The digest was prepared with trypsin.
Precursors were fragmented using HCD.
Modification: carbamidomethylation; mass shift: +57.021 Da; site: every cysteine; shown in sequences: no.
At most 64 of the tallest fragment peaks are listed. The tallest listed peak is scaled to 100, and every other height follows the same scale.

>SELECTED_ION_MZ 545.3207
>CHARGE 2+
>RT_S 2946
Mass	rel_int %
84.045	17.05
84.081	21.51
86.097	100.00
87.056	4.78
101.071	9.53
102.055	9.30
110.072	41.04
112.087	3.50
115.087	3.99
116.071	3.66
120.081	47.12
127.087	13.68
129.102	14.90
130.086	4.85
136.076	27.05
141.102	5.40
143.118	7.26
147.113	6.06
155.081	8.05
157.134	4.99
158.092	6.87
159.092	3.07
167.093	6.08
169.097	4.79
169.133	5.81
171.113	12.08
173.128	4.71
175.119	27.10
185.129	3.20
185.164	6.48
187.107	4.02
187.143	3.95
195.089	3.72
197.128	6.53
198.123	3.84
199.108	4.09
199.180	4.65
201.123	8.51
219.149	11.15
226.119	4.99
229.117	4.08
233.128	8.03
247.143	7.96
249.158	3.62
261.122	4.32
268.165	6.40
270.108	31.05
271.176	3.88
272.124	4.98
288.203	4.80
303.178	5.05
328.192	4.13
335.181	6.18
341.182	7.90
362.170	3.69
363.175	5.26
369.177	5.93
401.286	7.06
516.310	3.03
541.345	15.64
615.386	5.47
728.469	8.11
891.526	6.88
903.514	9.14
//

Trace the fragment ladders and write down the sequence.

Charge 2+ and m/z 545.3207 put the neutral mass of the precursor at 1088.627 Da.

The y series goes from the C-terminus, and its starting value is water plus a proton (19.018):
y1 175.119: +156.101 = R
y2 288.203: +113.084 = L/I
y3 401.286: +113.083 = L/I
y4 516.310: +115.024 = D
y5 615.386: +99.076 = V
y6 728.469: +113.083 = L/I
y7 891.526: +163.057 = Y
Final y -> MH+: 198.11 = a gap that fits P + T (order open)

b series, N-terminal residue first, counted from a proton (1.007):
b2 199.108: +198.101 = a gap that fits P + T (order open)
b3 362.170: +163.062 = Y

What the steps support is {198.101}YLVDLLR; they leave the rest open. I and L are not distinguished.

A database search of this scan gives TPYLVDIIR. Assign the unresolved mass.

TP accounts for the 198.101 gap (calc. 198.100).
Total: 1088.623 Da calculated, 1088.627 Da from the precursor.

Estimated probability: 0.99
Peaks accounted for: 86.097 Imm-L/I, 175.119 y(1), 136.076 Imm-Y, 171.113 a(2), 728.469 y(6), 401.286 y(3), 891.526 y(7), 158.092 y(1)-NH3, 615.386 y(5), 288.203 y(2), 199.108 b(2), 271.176 y(2)-NH3, 362.170 b(3), 112.087 Imm-R-NH3, 516.310 y(4)